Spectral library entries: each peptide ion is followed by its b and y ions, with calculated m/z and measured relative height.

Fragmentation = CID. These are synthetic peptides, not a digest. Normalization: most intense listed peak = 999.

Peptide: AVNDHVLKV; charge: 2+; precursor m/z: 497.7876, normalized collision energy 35
mz=171.113 int=92 [b(2)]
mz=246.181 int=233 [y(2)]
mz=269.124 int=10 [b(5)++]
mz=285.156 int=31 [b(3)]
mz=298.200 int=19 [y(5)++]
mz=359.265 int=140 [y(3)]
mz=375.201 int=16 [b(7)++]
mz=400.183 int=78 [b(4)]
mz=412.735 int=497 [y(7)++]
mz=439.248 int=453 [b(8)++]
mz=458.334 int=92 [y(4)]
mz=462.269 int=171 [y(8)++]
mz=537.242 int=67 [b(5)]
mz=595.393 int=122 [y(5)]
mz=636.310 int=241 [b(6)]
mz=710.420 int=103 [y(6)]
mz=749.394 int=999 [b(7)]
mz=824.462 int=395 [y(7)]
mz=877.489 int=80 [b(8)]
mz=923.531 int=4 [y(8)]

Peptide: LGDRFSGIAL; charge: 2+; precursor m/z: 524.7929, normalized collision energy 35
mz=171.113 int=8 [b(2)]
mz=203.139 int=307 [y(2)]
mz=286.140 int=12 [b(3)]
mz=295.158 int=1 [b(5)++]
mz=316.223 int=13 [y(3)]
mz=338.674 int=2 [b(6)++]
mz=367.185 int=5 [b(7)++]
mz=373.245 int=25 [y(4)]
mz=423.727 int=148 [b(8)++]
mz=442.241 int=27 [b(4)]
mz=459.246 int=999 [b(9)++]
mz=460.277 int=34 [y(5)]
mz=468.251 int=38 [y(9)++]
mz=589.309 int=36 [b(5)]
mz=607.345 int=12 [y(6)]
mz=676.341 int=45 [b(6)]
mz=733.363 int=60 [b(7)]
mz=763.446 int=21 [y(7)]
mz=846.447 int=826 [b(8)]
mz=878.473 int=7 [y(8)]
mz=917.484 int=208 [b(9)]
mz=935.495 int=16 [y(9)]

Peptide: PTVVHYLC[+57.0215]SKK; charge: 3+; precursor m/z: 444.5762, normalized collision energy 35
mz=138.108 int=1 [y(2)++]
mz=147.113 int=141 [y(1)]
mz=199.108 int=135 [b(2)]
mz=261.639 int=15 [y(4)++]
mz=267.655 int=209 [b(5)++]
mz=275.208 int=39 [y(2)]
mz=298.176 int=61 [b(3)]
mz=318.181 int=36 [y(5)++]
mz=349.187 int=264 [b(6)++]
mz=362.240 int=45 [y(3)]
mz=397.245 int=93 [b(4)]
mz=399.713 int=406 [y(6)++]
mz=405.729 int=106 [b(7)++]
mz=468.242 int=148 [y(7)++]
mz=485.744 int=11 [b(8)++]
mz=517.776 int=123 [y(8)++]
mz=522.270 int=205 [y(4)]
mz=529.260 int=62 [b(9)++]
mz=534.303 int=297 [b(5)]
mz=567.310 int=878 [y(9)++]
mz=593.308 int=353 [b(10)++]
mz=617.834 int=999 [y(10)++]
mz=635.354 int=214 [y(5)]
mz=697.367 int=67 [b(6)]
mz=798.418 int=129 [y(6)]
mz=810.451 int=46 [b(7)]
mz=935.477 int=13 [y(7)]
mz=970.482 int=38 [b(8)]
mz=1034.545 int=7 [y(8)]
mz=1057.514 int=38 [b(9)]

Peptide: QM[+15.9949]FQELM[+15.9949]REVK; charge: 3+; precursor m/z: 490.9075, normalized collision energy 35
mz=147.113 int=30 [y(1)]
mz=188.116 int=2 [y(3)++]
mz=246.181 int=311 [y(2)]
mz=266.166 int=10 [y(4)++]
mz=276.101 int=101 [b(2)]
mz=339.684 int=44 [y(5)++]
mz=375.224 int=26 [y(3)]
mz=396.226 int=210 [y(6)++]
mz=423.170 int=35 [b(3)]
mz=460.747 int=522 [y(7)++]
mz=524.776 int=292 [y(8)++]
mz=531.325 int=12 [y(4)]
mz=551.228 int=7 [b(4)]
mz=598.311 int=999 [y(9)++]
mz=613.271 int=221 [b(9)++]
mz=671.828 int=72 [y(10)++]
mz=678.360 int=15 [y(5)]
mz=680.271 int=30 [b(5)]
mz=791.444 int=3 [y(6)]
mz=793.355 int=4 [b(6)]

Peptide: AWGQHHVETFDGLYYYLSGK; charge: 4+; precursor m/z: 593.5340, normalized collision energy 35
mz=202.629 int=1 [y(4)++]
mz=204.134 int=12 [y(2)]
mz=239.779 int=3 [b(6)+++]
mz=258.124 int=3 [b(2)]
mz=284.160 int=14 [y(5)++]
mz=291.166 int=46 [y(3)]
mz=315.145 int=1 [b(3)]
mz=349.498 int=1 [b(9)+++]
mz=359.164 int=4 [b(6)++]
mz=365.692 int=128 [y(6)++]
mz=398.521 int=3 [b(10)+++]
mz=404.250 int=92 [y(4)]
mz=408.699 int=2 [b(7)++]
mz=436.863 int=4 [b(11)+++]
mz=443.204 int=2 [b(4)]
mz=447.224 int=326 [y(7)++]
mz=455.871 int=11 [b(12)+++]
mz=473.220 int=4 [b(8)++]
mz=493.565 int=26 [b(13)+++]
mz=503.766 int=10 [y(8)++]
mz=532.277 int=10 [y(9)++]
mz=567.314 int=228 [y(5)]
mz=580.263 int=17 [b(5)]
mz=597.278 int=2 [b(10)++]
mz=602.274 int=22 [b(15)+++]
mz=643.644 int=3 [y(16)+++]
mz=654.791 int=11 [b(11)++]
mz=656.629 int=77 [b(16)+++]
mz=663.324 int=4 [y(11)++]
mz=683.302 int=185 [b(12)++]
mz=686.330 int=4 [y(17)+++]
mz=694.323 int=38 [b(17)+++]
mz=705.337 int=14 [y(18)+++]
mz=713.848 int=14 [y(12)++]
mz=717.322 int=13 [b(6)]
mz=723.334 int=64 [b(18)+++]
mz=730.377 int=330 [y(6)]
mz=739.844 int=999 [b(13)++]
mz=767.364 int=6 [y(19)+++]
mz=778.369 int=7 [y(13)++]
mz=816.390 int=2 [b(7)]
mz=821.376 int=494 [b(14)++]
mz=827.904 int=3 [y(14)++]
mz=893.440 int=120 [y(7)]
mz=896.433 int=6 [y(15)++]
mz=902.908 int=125 [b(15)++]
mz=945.433 int=2 [b(8)]
mz=1006.524 int=1 [y(8)]
mz=1028.992 int=1 [y(17)++]
mz=1040.981 int=11 [b(17)++]
mz=1046.480 int=1 [b(9)]
mz=1057.503 int=1 [y(18)++]
mz=1063.546 int=1 [y(9)]
mz=1084.497 int=1 [b(18)++]
mz=1113.008 int=1 [b(19)++]
mz=1178.573 int=1 [y(10)]
mz=1193.549 int=1 [b(10)]
mz=1308.576 int=1 [b(11)]

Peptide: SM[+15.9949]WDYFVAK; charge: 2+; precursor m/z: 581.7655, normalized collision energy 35
mz=218.150 int=93 [y(2)]
mz=235.075 int=224 [b(2)]
mz=317.218 int=39 [y(3)]
mz=421.154 int=57 [b(3)]
mz=464.287 int=76 [y(4)]
mz=536.181 int=55 [b(4)]
mz=538.250 int=93 [y(8)++]
mz=627.350 int=90 [y(5)]
mz=699.244 int=29 [b(5)]
mz=742.377 int=208 [y(6)]
mz=846.313 int=27 [b(6)]
mz=928.456 int=999 [y(7)]
mz=945.381 int=67 [b(7)]
mz=1016.418 int=34 [b(8)]
mz=1075.492 int=1 [y(8)]

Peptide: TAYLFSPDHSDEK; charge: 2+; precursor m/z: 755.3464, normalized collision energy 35
mz=276.155 int=130 [y(2)]
mz=336.155 int=244 [b(3)]
mz=391.182 int=14 [y(3)]
mz=414.180 int=14 [y(7)++]
mz=449.239 int=128 [b(4)]
mz=457.696 int=17 [y(8)++]
mz=478.214 int=64 [y(4)]
mz=531.230 int=90 [y(9)++]
mz=587.772 int=152 [y(10)++]
mz=596.308 int=100 [b(5)]
mz=615.273 int=128 [y(5)]
mz=617.772 int=2 [b(11)++]
mz=669.304 int=635 [y(11)++]
mz=682.294 int=12 [b(12)++]
mz=683.340 int=75 [b(6)]
mz=704.823 int=75 [y(12)++]
mz=730.300 int=48 [y(6)]
mz=780.393 int=9 [b(7)]
mz=827.353 int=662 [y(7)]
mz=895.420 int=38 [b(8)]
mz=914.385 int=963 [y(8)]
mz=1032.479 int=99 [b(9)]
mz=1061.453 int=999 [y(9)]
mz=1119.510 int=39 [b(10)]
mz=1174.537 int=229 [y(10)]
mz=1234.537 int=537 [b(11)]
mz=1337.601 int=62 [y(11)]
mz=1363.580 int=84 [b(12)]